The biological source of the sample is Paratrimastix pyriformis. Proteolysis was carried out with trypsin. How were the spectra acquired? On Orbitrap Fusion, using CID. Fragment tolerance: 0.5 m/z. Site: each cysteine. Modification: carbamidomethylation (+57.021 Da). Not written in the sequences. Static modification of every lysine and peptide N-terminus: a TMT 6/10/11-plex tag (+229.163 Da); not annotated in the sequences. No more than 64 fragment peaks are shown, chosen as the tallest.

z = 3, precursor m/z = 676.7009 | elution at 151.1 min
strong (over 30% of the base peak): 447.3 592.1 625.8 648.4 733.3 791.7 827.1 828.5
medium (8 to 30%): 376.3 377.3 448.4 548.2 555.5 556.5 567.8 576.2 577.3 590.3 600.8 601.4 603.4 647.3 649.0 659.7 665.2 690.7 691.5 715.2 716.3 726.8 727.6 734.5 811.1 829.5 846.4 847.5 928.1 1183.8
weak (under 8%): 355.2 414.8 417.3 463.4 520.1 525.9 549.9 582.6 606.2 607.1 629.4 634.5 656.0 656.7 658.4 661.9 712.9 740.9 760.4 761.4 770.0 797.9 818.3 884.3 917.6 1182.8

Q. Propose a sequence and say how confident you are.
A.
#1 WLEGLPWALGQTGQSR 99%

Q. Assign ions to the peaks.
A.
y4 447.3
y4 13C 448.4
y5 548.2
b8^2+ 592.1
y11^2+ 600.8
b9^2+ 648.4
b4 or y7-18 715.2
y7 733.3
y7 13C 734.5
b11^2+ 740.9
b12^2+ 791.7
y15-18^2+ 797.9
b13-18^2+ 811.1
b5 828.5
b5 13C 829.5
y8 846.4
y9 917.6
b8 1182.8

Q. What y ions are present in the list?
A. y4, y5, y7, y8, y9 and y11.